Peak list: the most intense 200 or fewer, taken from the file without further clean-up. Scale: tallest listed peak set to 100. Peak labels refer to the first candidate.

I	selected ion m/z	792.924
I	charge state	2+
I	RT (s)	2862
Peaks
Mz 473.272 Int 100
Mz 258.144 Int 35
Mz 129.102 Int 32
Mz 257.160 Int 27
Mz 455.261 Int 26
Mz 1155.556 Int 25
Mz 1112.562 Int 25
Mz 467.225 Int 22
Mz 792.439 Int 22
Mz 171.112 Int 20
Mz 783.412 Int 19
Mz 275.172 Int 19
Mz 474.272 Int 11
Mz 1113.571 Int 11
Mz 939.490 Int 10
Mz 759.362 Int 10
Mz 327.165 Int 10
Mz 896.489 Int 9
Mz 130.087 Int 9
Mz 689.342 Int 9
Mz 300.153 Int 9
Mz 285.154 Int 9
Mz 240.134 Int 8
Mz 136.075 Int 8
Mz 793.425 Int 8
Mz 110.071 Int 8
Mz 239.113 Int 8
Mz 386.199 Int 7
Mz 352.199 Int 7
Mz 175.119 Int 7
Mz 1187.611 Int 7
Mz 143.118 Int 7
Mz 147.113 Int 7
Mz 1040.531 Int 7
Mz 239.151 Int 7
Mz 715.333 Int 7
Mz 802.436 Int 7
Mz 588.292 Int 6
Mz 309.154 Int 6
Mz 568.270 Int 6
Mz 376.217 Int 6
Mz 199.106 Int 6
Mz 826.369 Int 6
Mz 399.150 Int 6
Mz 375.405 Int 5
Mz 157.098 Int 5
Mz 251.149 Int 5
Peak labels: y1 +K at 147.113, y2 +Q at 275.172, y3 +T at 376.217, y4 +P at 473.272, y5 +D at 588.292, y6 +T at 689.342, y7 +I at 802.436, y8 +H at 939.490, y9 +T at 1040.531, y10 +F at 1187.611, b2 +IG at 171.112, b7 at 783.412, b8 +I at 896.489, b10 +TD at 1112.562, y1-H2O at 129.102, y1-NH3 at 130.087, y2-H2O at 257.160, y2-NH3 at 258.144, y4-H2O at 455.261, a2 at 143.118, int(GV) at 157.098, int(PT) at 199.106, int(TH) at 239.113, int(HI) at 251.149, int(GVQ) at 285.154, int(PTQ-H2O) at 309.154, int(PTQ) at 327.165, int(THI) at 352.199, int(HITD) at 467.225, immonium H at 110.071, y4 M+1 at 474.272, b10 M+1 at 1113.571
Possible sequences: {"IGVQFTHITDPTQK": "99%"}
Formula: C71H113N19O22
Theoretical neutral mass: 1583.8308 Da
Bonds covered: 11 of 13
Protein: 2-oxoglutarate dehydrogenase E1 component (SAMN04488557_3219, A0A1I7NSH7)
Location: 202-215
Stretches of unproven order: I1-G2, V3-Q4

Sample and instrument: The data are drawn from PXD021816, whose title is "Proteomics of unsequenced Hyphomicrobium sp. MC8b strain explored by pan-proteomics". This sample is of Hyphomicrobium sp. MC8b origin. Recorded for this sample: strain: MC8b; material: cells; medium: mineral minimal medium; time: exponential phase; genome: PRJEB40967. Enzymatic digestion was performed using trypsin. Instrument = Q Exactive HF.